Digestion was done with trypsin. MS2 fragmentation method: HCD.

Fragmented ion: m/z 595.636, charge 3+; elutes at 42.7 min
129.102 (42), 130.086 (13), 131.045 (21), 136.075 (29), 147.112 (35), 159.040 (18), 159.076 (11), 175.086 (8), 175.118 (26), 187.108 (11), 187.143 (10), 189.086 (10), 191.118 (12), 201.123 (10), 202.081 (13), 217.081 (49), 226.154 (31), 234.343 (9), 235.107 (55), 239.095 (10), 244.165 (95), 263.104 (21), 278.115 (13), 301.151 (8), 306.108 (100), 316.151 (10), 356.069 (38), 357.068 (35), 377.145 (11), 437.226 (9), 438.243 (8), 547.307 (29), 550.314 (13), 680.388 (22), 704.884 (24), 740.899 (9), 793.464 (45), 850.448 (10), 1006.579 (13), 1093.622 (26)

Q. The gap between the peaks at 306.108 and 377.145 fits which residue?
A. The interval measures 71.037 and matches alanine (A), residue mass 71.037.

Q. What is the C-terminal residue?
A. K = lysine.

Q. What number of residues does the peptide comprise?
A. Residues: 16.

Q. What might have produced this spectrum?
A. [+43.0058]-DFASEVSNVLNKGHPK
ID confidence: 0.99
Lower-ranked matches: none in contention

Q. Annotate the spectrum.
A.
129.102 → y1-H2O+
130.086 → y1-NH3+
131.045 → a1+
147.112 → y1+
159.040 → b1+
159.076 → internal AS
187.108 → internal VS
189.086 → internal SE-CO
191.118 → y3++
202.081 → internal SN
217.081 → internal SE
226.154 → y2-H2O+
244.165 → y2+
278.115 → a2+
301.151 → internal VSN
306.108 → b2+
316.151 → internal SEV
377.145 → b3+
437.226 → internal NKGH
438.243 → y4+
547.307 → y10++
680.388 → y6+
704.884 → y13++
793.464 → y7+
1006.579 → y9+
1093.622 → y10+